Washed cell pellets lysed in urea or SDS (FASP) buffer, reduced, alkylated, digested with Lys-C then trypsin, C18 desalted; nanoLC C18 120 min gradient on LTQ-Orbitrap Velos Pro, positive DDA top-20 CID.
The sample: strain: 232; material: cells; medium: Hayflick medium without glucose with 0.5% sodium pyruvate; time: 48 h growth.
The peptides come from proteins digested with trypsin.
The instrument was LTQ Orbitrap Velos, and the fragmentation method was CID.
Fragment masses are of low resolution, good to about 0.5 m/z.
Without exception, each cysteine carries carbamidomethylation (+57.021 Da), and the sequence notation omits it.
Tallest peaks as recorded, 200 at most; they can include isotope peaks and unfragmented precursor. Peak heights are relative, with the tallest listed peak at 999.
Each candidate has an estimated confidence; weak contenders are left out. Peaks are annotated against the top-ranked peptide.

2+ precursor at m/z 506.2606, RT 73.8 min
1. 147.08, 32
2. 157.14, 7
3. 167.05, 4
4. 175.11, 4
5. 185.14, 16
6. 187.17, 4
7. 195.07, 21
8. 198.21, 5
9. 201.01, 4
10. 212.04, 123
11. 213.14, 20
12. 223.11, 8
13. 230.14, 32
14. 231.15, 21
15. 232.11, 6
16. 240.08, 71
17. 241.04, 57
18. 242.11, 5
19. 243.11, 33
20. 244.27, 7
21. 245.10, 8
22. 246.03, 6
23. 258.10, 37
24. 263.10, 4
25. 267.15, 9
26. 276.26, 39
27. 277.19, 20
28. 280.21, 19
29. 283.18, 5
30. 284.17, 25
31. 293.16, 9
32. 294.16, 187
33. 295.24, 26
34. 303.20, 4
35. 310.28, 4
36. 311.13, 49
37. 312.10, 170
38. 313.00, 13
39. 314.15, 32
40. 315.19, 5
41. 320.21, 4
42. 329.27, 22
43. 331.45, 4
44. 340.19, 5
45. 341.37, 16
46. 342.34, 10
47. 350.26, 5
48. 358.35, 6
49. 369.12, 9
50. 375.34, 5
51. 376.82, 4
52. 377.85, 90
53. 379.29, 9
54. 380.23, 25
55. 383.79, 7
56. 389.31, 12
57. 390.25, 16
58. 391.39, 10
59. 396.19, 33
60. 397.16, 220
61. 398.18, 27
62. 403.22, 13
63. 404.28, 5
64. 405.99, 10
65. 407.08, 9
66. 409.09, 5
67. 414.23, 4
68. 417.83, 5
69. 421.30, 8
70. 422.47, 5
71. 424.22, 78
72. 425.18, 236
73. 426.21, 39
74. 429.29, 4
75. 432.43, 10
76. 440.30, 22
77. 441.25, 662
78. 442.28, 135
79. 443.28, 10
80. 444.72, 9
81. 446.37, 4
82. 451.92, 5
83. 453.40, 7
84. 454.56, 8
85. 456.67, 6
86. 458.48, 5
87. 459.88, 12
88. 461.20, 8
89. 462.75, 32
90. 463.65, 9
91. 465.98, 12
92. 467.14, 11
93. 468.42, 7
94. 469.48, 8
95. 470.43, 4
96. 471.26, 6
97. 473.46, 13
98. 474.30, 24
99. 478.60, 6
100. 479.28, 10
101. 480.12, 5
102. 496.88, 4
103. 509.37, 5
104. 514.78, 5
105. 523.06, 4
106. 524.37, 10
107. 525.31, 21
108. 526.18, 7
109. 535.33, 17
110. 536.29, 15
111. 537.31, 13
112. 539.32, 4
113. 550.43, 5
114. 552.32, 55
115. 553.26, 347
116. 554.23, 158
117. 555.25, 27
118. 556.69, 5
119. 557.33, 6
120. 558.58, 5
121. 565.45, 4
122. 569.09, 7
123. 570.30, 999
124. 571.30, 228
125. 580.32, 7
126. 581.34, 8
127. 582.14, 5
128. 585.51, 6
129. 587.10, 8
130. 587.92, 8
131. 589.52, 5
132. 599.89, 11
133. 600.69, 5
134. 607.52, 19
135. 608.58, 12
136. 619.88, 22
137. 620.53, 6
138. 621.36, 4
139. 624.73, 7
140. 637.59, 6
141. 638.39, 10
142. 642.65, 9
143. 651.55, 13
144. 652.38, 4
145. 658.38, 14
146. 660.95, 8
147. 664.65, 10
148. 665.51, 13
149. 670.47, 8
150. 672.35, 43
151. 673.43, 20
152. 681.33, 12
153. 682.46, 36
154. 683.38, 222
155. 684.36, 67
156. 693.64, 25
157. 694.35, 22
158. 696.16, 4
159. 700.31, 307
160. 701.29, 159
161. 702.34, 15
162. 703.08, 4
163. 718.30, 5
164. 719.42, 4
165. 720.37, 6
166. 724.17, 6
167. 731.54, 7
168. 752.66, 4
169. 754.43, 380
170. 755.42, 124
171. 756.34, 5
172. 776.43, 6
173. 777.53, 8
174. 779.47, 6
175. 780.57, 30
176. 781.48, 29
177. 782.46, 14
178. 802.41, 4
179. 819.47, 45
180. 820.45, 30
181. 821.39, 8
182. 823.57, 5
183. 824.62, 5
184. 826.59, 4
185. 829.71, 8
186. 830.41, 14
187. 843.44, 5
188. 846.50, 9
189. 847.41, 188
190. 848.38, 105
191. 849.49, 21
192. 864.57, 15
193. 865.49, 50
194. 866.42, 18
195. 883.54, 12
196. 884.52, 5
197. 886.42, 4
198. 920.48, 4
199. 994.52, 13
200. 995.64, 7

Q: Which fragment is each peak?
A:
147.08 y(1)
230.14 a(2)
240.08 b(2)-H2O
258.10 b(2)
276.26 y(2)-H2O
294.16 y(2)
311.13 b(3)-H2O
312.10 b(3)-NH3
329.27 b(3)
377.85 y(6)(2+)
425.18 b(4)-NH3
426.21 b(4)-NH3 M+1
441.25 y(3)
552.32 y(4)-H2O
553.26 b(5)-H2O or y(4)-NH3
570.30 y(4)
571.30 b(5)
683.38 y(5)
684.36 y(5) M+1
700.31 b(6)-H2O
754.43 y(6)
755.42 y(6) M+1
847.41 b(7)-H2O

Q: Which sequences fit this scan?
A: QEALEFFK (confidence 99%)

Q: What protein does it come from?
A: Pyruvate dehydrogenase E1 component subunit alpha (pdhA, Q601D7, Mesomycoplasma hyopneumoniae), residues 364 to 371.

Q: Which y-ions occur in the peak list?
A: y1, y2, y3, y4, y5 and y6.

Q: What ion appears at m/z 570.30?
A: m/z 570.30, ion y(4), the last 4 residues (EFFK), charge 1+.

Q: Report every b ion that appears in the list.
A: b2, b3 and b5.